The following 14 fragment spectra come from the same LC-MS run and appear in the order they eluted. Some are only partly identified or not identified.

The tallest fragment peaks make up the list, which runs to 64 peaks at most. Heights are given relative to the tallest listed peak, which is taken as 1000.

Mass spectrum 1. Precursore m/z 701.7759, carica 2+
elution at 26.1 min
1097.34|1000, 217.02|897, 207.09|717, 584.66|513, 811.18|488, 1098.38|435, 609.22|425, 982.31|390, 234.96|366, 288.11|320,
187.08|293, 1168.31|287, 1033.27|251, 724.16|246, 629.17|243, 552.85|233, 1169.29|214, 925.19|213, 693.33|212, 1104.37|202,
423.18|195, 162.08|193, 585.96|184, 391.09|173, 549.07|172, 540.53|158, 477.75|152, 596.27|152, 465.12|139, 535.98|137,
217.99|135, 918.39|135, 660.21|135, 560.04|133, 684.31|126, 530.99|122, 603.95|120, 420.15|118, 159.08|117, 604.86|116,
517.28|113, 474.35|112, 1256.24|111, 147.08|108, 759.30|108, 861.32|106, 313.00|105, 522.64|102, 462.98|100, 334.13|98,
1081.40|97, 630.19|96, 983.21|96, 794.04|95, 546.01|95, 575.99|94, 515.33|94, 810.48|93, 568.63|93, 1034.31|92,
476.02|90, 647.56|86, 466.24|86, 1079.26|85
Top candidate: FSAN[+0.9840]GNSDGEM[+15.9949]EK
Assignment confidence: probable
Molecular formula: C55H83N15O26S | Calculated mass: 1401.5354 Da | Protein's organism: Filifactor alocis
Fragment ions: 147.08 is y1; 207.09 is a2; 217.02 is b2-H2O; 234.96 is b2; 288.11 is b3-H2O; 423.18 is y3; 549.07 is y10++; 584.66 is y11++; 609.22 is y5; 724.16 is y6; 811.18 is y7; 925.19 is y8; 982.31 is y9; 983.21 is y9 isotope; 1079.26 is y10-H2O; 1097.34 is y10; 1098.38 is y10 isotope; 1168.31 is y11; 1169.29 is y11 isotope; 1256.24 is b12

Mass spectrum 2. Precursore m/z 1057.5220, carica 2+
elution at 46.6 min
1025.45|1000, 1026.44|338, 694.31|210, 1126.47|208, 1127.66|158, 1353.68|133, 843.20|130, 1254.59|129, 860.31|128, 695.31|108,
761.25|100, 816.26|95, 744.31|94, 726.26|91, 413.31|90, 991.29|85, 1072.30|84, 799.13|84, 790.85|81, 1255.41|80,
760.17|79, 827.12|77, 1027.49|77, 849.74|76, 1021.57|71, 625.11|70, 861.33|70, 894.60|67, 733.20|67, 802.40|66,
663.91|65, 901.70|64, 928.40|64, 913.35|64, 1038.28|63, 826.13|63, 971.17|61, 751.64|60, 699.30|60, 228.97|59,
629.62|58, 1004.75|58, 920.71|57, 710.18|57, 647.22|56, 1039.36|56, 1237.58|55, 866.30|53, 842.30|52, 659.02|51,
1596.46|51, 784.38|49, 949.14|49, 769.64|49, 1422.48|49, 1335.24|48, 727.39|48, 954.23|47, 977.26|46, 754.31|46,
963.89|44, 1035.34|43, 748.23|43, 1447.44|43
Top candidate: NNTTSNEVQTPPAAEQATIK
Assignment confidence: probable
Molecular formula: C87H144N26O35 | Calculated mass: 2113.0287 Da | Protein's organism: Filifactor alocis
Fragment ions: 228.97 is b2; 733.20 is a7; 744.31 is b7-NH3; 761.25 is b7; 799.13 is y15++; 842.30 is b8-H2O; 843.20 is b8-NH3; 860.31 is b8; 861.33 is b8 isotope; 928.40 is y9; 1025.45 is y10; 1026.44 is y10 isotope; 1072.30 is b10-NH3; 1126.47 is y11; 1127.66 is y11 isotope; 1237.58 is y12-NH3; 1254.59 is y12; 1255.41 is y12 isotope; 1353.68 is y13

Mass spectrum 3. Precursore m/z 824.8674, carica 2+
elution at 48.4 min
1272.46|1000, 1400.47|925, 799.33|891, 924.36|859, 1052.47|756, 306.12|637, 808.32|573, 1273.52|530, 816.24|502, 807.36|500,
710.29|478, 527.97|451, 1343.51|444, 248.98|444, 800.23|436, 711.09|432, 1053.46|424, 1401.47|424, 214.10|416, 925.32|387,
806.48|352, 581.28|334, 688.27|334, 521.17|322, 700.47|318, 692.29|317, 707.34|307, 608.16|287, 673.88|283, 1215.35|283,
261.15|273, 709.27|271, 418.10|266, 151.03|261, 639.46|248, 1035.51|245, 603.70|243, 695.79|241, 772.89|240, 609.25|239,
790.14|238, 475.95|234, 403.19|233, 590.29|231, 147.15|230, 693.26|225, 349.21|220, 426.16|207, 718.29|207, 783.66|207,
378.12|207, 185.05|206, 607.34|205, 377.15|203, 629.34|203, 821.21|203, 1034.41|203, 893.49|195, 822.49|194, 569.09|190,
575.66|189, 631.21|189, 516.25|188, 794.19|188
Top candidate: TM[+15.9949]GAGYQTLEYQN[+0.9840]R
Assignment confidence: favoured
Close rivals: TM[+15.9949]GAGYQTLEYQ[+0.9840]NR - outside chance
Protein's organism: Filifactor alocis
Fragment ions, assuming the first: 248.98 is b2; 306.12 is b3; 377.15 is b4; 418.10 is y3; 569.09 is a6; 581.28 is y4; 608.16 is y9++; 710.29 is y5; 816.24 is prec-H2O++; 924.36 is y7; 925.32 is y7 isotope; 1034.41 is y8-H2O; 1052.47 is y8; 1053.46 is y8 isotope; 1215.35 is y9; 1272.46 is y10; 1273.52 is y10 isotope; 1343.51 is y11; 1400.47 is y12; 1401.47 is y12 isotope

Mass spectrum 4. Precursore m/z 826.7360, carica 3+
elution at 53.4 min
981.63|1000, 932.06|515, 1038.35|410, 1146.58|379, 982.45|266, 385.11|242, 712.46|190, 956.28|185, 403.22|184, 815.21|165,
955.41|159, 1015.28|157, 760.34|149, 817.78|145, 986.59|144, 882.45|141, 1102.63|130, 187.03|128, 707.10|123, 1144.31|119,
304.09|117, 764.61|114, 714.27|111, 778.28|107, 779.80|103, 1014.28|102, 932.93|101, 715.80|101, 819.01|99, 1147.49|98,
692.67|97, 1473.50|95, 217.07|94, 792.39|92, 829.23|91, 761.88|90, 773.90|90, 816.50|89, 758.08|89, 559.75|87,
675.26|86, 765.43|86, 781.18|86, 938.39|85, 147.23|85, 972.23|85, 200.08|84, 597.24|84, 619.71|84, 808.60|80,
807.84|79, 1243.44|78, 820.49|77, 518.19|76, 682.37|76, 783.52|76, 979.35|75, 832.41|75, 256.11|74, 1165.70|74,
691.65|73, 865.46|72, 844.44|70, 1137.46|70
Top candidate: GESEIVVEDRDGHVYTLQESSK as its M+1 isotope
Assignment confidence: secure
Molecular formula: C104H165N29O41 | Calculated mass: 2476.1718 Da | Protein's organism: Filifactor alocis
Fragment ions: 147.23 is y1; 187.03 is b2; 217.07 is y2-NH3; 256.11 is b3-H2O; 304.09 is y3-NH3; 385.11 is b4-H2O; 403.22 is b4; 597.24 is b6-H2O; 682.37 is y12++; 692.67 is y18+++; 712.46 is b13++; 714.27 is b7; 760.34 is y13++; 761.88 is b14++; 764.61 is y20+++; 792.39 is y7; 817.78 is y14++; 820.49 is prec-H2O+++; 882.45 is y15++; 932.06 is y16++; 938.39 is y8-NH3; 955.41 is y8; 981.63 is y17++; 1014.28 is b18++; 1038.35 is y18++; 1102.63 is y19++

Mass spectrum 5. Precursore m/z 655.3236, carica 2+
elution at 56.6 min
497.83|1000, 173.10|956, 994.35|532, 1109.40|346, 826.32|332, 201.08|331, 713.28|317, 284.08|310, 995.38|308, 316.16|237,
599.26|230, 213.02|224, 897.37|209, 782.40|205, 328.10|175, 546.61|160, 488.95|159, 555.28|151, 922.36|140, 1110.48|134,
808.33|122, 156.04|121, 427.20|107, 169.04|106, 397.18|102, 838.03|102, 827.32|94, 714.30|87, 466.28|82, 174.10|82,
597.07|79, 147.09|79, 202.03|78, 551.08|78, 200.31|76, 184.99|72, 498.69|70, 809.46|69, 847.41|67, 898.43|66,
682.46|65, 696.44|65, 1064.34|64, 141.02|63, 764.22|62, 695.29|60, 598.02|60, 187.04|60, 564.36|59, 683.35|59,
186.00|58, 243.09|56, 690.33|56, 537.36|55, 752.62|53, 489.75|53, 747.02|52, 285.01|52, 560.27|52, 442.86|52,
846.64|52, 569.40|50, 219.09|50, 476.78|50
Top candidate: SIDPALNTAVDGH
Assignment confidence: secure
Molecular formula: C55H88N16O21 | Calculated mass: 1308.6310 Da | Protein's organism: Filifactor alocis
Fragment ions: 156.04 is y1; 173.10 is a2; 201.08 is b2; 213.02 is y2; 316.16 is b3; 328.10 is y3; 427.20 is y4; 466.28 is b5-H2O; 488.95 is y10-H2O++; 497.83 is y10++; 555.28 is y11++; 599.26 is y6; 695.29 is y7-H2O; 713.28 is y7; 714.30 is y7 isotope; 808.33 is y8-H2O; 809.46 is y8-H2O isotope; 826.32 is y8; 827.32 is y8 isotope; 897.37 is y9; 898.43 is y9 isotope; 994.35 is y10; 995.38 is y10 isotope; 1109.40 is y11; 1110.48 is y11 isotope

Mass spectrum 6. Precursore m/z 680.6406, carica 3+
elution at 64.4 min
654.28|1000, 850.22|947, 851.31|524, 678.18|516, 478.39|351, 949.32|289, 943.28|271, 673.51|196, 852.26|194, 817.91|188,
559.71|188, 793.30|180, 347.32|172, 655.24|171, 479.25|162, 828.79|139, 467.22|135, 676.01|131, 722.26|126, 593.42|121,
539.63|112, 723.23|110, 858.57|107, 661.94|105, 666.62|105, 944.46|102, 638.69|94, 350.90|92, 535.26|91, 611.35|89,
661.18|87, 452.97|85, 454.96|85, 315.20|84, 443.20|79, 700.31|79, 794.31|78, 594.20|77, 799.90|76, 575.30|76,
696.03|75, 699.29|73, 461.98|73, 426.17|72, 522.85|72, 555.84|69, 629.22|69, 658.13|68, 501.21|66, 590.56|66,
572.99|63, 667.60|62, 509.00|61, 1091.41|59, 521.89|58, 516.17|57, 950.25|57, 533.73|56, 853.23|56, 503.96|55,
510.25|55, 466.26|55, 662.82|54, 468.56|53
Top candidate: ATEAQQAGADFVGAEDMAEK as its M+1 isotope
Assignment confidence: secure
Molecular formula: C84H131N23O34S | Calculated mass: 2037.8949 Da | Protein's organism: Filifactor alocis
Fragment ions: 347.32 is y3; 478.39 is y4; 501.21 is b5; 575.30 is y5-H2O; 593.42 is y5; 611.35 is b6-H2O; 629.22 is b6; 700.31 is b7; 722.26 is y6; 793.30 is y7; 794.31 is y7 isotope; 850.22 is y8; 851.31 is y8 isotope; 943.28 is b10; 944.46 is b10 isotope; 949.32 is y9; 950.25 is y9 isotope

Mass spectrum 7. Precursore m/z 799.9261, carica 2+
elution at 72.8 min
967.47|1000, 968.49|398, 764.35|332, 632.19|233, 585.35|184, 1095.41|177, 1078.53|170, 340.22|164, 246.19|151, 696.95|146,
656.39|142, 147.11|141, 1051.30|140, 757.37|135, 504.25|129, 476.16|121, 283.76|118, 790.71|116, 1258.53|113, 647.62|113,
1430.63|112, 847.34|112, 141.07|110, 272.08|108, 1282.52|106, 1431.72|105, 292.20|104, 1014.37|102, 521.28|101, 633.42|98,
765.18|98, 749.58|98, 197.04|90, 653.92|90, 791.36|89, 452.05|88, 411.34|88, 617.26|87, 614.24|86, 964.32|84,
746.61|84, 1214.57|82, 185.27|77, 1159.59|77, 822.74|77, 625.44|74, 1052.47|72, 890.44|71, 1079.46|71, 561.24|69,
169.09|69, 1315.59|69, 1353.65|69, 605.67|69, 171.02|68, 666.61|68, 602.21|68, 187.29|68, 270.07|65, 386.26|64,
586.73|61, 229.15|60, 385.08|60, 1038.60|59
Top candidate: APN[+0.9840]GYQPLTAPIEVK
Assignment confidence: secure
Molecular formula: C73H115N17O23 | Calculated mass: 1597.8352 Da | Protein's organism: Filifactor alocis
Fragment ions: 141.07 is a2; 147.11 is y1; 169.09 is b2; 229.15 is y2-NH3; 246.19 is y2; 476.16 is a5; 504.25 is b5; 585.35 is y5; 614.24 is b6-H2O; 632.19 is b6; 656.39 is y6; 757.37 is y7; 764.35 is y14++; 790.71 is prec-H2O++; 967.47 is y9; 968.49 is y9 isotope; 1014.37 is b10; 1078.53 is y10-NH3; 1079.46 is y10-NH3 isotope; 1095.41 is y10; 1258.53 is y11; 1315.59 is y12; 1353.65 is b13; 1430.63 is y13; 1431.72 is y13 isotope

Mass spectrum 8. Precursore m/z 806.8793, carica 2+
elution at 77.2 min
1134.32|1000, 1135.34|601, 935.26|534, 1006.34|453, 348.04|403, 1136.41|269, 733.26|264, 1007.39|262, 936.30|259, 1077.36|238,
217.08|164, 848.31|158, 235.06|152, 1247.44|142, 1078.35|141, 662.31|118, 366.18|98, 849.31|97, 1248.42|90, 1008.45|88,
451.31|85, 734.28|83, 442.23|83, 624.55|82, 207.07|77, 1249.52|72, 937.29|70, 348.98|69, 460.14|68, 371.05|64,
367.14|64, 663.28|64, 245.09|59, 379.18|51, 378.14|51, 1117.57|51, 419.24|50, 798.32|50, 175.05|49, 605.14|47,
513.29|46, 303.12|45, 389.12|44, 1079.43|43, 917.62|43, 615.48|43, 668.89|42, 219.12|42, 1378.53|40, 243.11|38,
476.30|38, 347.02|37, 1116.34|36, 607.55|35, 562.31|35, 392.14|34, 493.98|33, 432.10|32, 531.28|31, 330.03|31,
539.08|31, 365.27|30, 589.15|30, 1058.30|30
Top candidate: FSMIGAASN[+0.9840]AGGEMLR
Assignment confidence: secure
Molecular formula: C67H109N19O23S2 | Calculated mass: 1611.7385 Da | Protein's organism: Filifactor alocis
Fragment ions: 175.05 is y1; 207.07 is a2; 217.08 is b2-H2O; 235.06 is b2; 348.04 is b3-H2O; 366.18 is b3; 419.24 is y3; 451.31 is a4; 531.28 is y4-NH3; 589.15 is b6-H2O; 605.14 is y5; 624.55 is y13++; 662.31 is y6; 663.28 is y6 isotope; 733.26 is y7; 734.28 is y7 isotope; 848.31 is y8; 849.31 is y8 isotope; 935.26 is y9; 936.30 is y9 isotope; 1006.34 is y10; 1007.39 is y10 isotope; 1077.36 is y11; 1078.35 is y11 isotope; 1116.34 is y12-H2O; 1134.32 is y12; 1135.34 is y12 isotope; 1247.44 is y13; 1248.42 is y13 isotope; 1378.53 is y14

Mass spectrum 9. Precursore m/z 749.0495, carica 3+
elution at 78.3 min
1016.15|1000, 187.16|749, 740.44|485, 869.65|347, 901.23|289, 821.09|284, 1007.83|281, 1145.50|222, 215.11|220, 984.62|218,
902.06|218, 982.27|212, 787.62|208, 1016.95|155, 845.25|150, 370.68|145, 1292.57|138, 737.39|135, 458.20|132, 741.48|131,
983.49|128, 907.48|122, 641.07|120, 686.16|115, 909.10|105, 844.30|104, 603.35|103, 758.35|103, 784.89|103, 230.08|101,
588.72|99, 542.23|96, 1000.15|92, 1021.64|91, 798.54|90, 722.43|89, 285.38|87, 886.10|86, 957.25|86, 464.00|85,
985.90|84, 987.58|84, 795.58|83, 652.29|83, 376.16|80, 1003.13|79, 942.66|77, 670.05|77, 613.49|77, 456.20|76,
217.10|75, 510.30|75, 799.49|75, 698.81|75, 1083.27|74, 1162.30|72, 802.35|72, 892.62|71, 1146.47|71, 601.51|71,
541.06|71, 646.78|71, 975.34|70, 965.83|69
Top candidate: TLTQC[+57.0215]AN[+0.9840]YFYIEPGVRLAK
Assignment confidence: uncertain
Close rivals: TLTQ[+0.9840]C[+57.0215]ANYFYIEPGVRLAK - uncertain
Protein's organism: Filifactor alocis
Fragment ions, assuming the first: 187.16 is a2; 215.11 is b2; 370.68 is y7++; 601.51 is y15+++; 646.78 is y11++; 722.43 is y7-H2O; 740.44 is y7; 741.48 is y7 isotope; 869.65 is y8; 901.23 is y15++; 965.83 is y16++; 1016.15 is y17++; 1083.27 is b9-NH3; 1145.50 is y10; 1146.47 is y10 isotope; 1292.57 is y11

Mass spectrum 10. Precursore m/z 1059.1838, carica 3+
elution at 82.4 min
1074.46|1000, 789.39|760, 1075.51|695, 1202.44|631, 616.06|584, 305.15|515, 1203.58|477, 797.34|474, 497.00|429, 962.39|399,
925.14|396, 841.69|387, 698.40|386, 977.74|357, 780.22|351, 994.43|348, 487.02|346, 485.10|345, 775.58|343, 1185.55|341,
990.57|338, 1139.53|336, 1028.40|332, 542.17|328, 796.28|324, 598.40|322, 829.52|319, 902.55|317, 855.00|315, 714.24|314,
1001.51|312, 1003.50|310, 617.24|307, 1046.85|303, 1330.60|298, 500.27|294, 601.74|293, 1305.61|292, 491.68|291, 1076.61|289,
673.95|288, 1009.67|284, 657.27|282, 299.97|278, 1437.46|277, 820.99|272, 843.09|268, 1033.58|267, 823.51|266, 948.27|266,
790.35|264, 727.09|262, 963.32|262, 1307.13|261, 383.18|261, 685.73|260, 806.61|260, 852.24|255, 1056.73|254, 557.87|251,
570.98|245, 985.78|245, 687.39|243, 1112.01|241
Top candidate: TANLQSPTFAM[+15.9949]VTDTYSQQGDIATQAISAK as its M+1 isotope
Assignment confidence: probable
Molecular formula: C135H216N36O50S | Calculated mass: 3173.5187 Da | Protein's organism: Filifactor alocis
Fragment ions: 305.15 is y3; 383.18 is b4-NH3; 500.27 is a5 or y10-H2O++; 601.74 is y12++; 789.39 is y8; 790.35 is y8 isotope; 841.69 is y16++; 902.55 is y9; 1074.46 is y11; 1075.51 is y11 isotope; 1202.44 is y12; 1203.58 is y12 isotope; 1330.60 is y13

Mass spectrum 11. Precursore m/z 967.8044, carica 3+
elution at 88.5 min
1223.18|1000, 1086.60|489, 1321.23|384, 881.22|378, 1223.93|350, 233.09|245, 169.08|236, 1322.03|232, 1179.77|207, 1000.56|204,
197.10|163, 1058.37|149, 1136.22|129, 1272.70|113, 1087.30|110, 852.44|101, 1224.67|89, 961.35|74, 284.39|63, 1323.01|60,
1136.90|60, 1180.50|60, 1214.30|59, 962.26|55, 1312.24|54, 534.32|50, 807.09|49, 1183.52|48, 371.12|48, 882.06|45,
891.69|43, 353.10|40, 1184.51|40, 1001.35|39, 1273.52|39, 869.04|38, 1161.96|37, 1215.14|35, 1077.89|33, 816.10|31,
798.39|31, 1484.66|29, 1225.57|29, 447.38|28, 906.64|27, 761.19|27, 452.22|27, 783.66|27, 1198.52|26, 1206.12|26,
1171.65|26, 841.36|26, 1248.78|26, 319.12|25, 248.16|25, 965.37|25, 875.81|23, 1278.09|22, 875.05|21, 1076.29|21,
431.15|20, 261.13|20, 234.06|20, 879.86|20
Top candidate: FIPVSSVGDAFGLTRDYDYTYSQATK
Assignment confidence: secure
Molecular formula: C132H193N31O43 | Calculated mass: 2900.3869 Da | Protein's organism: Filifactor alocis
Fragment ions: 233.09 is a2; 248.16 is y2; 261.13 is b2; 319.12 is y3; 447.38 is y4; 534.32 is y5; 798.39 is y7; 881.22 is y24+++; 891.69 is y15++; 961.35 is y8; 962.26 is y8 isotope; 1000.56 is y17++; 1058.37 is y18++ or y9-H2O; 1086.60 is y19++; 1136.22 is y20++; 1179.77 is y21++; 1223.18 is y22++; 1272.70 is y23++ or b13-H2O; 1321.23 is y24++

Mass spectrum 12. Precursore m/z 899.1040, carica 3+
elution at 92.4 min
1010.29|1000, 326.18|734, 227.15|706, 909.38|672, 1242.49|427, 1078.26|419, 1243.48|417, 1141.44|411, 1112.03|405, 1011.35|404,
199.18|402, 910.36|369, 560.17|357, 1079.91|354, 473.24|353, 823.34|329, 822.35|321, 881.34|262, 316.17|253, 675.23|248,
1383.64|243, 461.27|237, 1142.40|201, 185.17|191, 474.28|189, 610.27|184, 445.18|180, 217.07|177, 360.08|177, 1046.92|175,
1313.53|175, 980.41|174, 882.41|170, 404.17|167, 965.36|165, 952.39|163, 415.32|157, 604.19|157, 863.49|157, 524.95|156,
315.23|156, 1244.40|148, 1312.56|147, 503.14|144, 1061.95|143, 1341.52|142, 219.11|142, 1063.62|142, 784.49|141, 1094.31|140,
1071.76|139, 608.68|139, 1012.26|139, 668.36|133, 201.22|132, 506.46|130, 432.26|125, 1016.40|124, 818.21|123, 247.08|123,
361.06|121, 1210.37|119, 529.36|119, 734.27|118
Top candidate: IIVFPGNYTSNM[+15.9949]VTMTSFDVATNR as its M+1 isotope
Assignment confidence: probable
Molecular formula: C118H184N30O38S2 | Calculated mass: 2693.2829 Da | Protein's organism: Filifactor alocis
Fragment ions: 199.18 is a2; 227.15 is b2; 326.18 is b3; 461.27 is y4; 473.24 is b4; 560.17 is y5; 668.36 is b12-H2O++; 675.23 is y6; 822.35 is y7; 909.38 is y8; 910.36 is y8 isotope; 1010.29 is y9 or b18++; 1141.44 is y10; 1142.40 is y10 isotope; 1242.49 is y11; 1243.48 is y11 isotope; 1341.52 is y12

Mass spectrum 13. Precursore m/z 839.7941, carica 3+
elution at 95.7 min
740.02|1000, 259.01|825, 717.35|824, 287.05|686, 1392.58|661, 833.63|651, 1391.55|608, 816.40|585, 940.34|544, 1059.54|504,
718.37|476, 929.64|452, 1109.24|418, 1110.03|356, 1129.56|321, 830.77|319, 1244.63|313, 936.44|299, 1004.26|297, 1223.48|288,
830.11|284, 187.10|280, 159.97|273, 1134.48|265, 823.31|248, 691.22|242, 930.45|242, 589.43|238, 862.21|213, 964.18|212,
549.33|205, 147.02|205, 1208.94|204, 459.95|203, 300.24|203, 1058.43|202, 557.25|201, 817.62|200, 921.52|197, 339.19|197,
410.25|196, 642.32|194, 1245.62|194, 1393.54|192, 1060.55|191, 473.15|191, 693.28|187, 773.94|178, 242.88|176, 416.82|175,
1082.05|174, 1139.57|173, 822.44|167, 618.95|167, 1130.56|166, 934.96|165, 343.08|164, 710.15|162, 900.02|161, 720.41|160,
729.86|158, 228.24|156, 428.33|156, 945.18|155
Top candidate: EGIPLKPDAQALHSILDELELSK as its M+1 isotope
Assignment confidence: secure
Molecular formula: C112H186N28O37 | Calculated mass: 2515.3534 Da | Protein's organism: Filifactor alocis
Fragment ions: 147.02 is y1; 187.10 is b2; 300.24 is b3; 589.43 is y5; 642.32 is y11++; 717.35 is b7-H2O; 720.41 is b14-H2O++; 729.86 is b14++; 740.02 is y20+++; 816.40 is y7-NH3; 822.44 is a8; 900.02 is b17++; 921.52 is b9; 940.34 is y17++; 1004.26 is y18++; 1059.54 is y9; 1109.24 is y20++

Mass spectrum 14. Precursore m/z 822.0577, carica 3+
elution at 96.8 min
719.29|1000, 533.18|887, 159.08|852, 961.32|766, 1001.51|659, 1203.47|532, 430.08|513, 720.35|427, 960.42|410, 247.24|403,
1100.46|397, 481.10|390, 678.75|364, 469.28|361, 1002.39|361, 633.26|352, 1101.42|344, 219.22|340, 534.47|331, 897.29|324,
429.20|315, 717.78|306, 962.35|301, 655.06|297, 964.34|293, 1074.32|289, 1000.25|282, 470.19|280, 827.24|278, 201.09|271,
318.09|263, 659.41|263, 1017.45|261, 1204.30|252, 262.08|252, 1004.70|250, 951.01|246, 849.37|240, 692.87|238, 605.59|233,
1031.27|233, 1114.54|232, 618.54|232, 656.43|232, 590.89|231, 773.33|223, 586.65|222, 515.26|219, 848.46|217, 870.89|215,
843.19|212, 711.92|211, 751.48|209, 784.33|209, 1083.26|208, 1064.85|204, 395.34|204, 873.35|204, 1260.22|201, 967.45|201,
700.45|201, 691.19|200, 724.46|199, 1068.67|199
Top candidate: VFAADEIDVNEWIIEGEPNM[+15.9949]R as its M+1 isotope
Assignment confidence: secure
Molecular formula: C108H163N27O37S | Calculated mass: 2462.1424 Da | Protein's organism: Filifactor alocis
Fragment ions: 159.08 is W immonium; 247.24 is b2; 318.09 is b3; 515.26 is y4-H2O; 533.18 is y4; 633.26 is b6; 719.29 is y6; 720.35 is y6 isotope; 848.46 is y7; 873.35 is b15++; 960.42 is b9; 961.32 is y8; 962.35 is y8 isotope; 1074.32 is b10 or y9; 1203.47 is b11; 1204.30 is b11 isotope

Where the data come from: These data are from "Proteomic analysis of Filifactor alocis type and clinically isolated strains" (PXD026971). The sample was sourced from Filifactor alocis. Proteolytic enzyme: trypsin. These are HCD spectra acquired on Orbitrap Fusion. The fragment scans are low resolution (about ±0.5 m/z).